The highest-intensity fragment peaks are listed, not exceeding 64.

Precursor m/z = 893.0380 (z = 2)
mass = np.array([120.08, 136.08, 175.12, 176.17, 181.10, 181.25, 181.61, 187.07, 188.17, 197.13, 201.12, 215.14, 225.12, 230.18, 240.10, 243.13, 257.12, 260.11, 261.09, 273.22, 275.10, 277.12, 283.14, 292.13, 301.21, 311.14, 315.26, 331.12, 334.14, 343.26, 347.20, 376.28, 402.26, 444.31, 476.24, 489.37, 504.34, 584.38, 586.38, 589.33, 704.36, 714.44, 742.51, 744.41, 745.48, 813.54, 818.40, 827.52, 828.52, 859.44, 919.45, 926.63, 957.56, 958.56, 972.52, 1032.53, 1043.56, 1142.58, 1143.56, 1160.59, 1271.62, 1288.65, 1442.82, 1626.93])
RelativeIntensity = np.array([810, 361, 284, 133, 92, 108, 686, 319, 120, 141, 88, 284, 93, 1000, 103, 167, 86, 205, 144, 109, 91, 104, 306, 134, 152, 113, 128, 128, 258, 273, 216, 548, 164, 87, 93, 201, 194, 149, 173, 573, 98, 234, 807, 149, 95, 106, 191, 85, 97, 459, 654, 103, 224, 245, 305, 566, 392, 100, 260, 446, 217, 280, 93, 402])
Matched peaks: 315.26: a1+; 343.26: b1+; 376.28: y1+; 444.31: b2+; 489.37: y2+; 742.51: y5+; 744.41: b5+; 813.54: y6+; 859.44: b6+; 926.63: y7+; 972.52: b7+; 1043.56: b8+; 1442.82: y12+
Best match: [TMT6plex]-ITQGDDLAPGVLK[TMT6plex]
Posterior probability: 99%
Modifications: a TMT 6/10/11-plex tag on the N-terminus and a TMT 6/10/11-plex tag on K13 | Molecular formula: C74[13C]8H139N17[15N]2O24 | Precursor error: +9.2 ppm | Bond coverage: 8 of 12 | Organism: Escherichia coli | Observed mass: 1784.061 Da

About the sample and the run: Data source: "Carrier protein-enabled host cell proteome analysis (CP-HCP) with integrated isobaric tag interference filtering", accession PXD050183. The sample was prepared from Escherichia coli. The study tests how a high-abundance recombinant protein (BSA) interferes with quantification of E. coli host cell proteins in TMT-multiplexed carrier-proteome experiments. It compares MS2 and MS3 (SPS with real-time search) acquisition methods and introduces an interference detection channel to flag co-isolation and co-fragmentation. Sample details: strain: DH5-alpha; material: cell lysate digest; medium: LB broth. Cleaved with trypsin. MS2 spectra: HCD, acquired on Orbitrap Fusion.